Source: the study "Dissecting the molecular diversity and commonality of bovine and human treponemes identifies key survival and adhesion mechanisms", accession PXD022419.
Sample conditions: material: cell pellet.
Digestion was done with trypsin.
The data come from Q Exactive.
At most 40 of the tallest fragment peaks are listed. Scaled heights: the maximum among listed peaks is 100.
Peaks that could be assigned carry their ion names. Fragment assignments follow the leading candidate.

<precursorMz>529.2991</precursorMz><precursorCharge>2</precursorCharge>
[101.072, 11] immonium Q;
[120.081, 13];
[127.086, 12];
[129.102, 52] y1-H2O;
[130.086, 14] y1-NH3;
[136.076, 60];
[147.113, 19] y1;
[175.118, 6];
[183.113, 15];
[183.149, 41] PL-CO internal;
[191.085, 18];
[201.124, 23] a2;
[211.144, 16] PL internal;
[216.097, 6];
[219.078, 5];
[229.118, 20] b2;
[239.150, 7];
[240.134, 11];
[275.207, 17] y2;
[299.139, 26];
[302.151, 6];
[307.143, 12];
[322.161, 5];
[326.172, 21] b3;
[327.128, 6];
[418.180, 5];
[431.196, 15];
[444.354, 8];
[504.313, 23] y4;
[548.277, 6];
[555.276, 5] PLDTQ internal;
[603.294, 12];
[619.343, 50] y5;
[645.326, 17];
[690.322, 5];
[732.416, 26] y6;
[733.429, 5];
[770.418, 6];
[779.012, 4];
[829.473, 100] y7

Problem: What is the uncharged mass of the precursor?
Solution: From (m/z − 1.00728) × 2 we get 1056.584 Da.

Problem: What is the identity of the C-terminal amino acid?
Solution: Lysine (K).

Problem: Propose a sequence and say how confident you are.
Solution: IDPLDTQKK
Match confidence: 99%

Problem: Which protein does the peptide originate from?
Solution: V-type ATP synthase alpha chain (atpA, A0A0B7GUZ0, Treponema phagedenis), residues 111 to 119.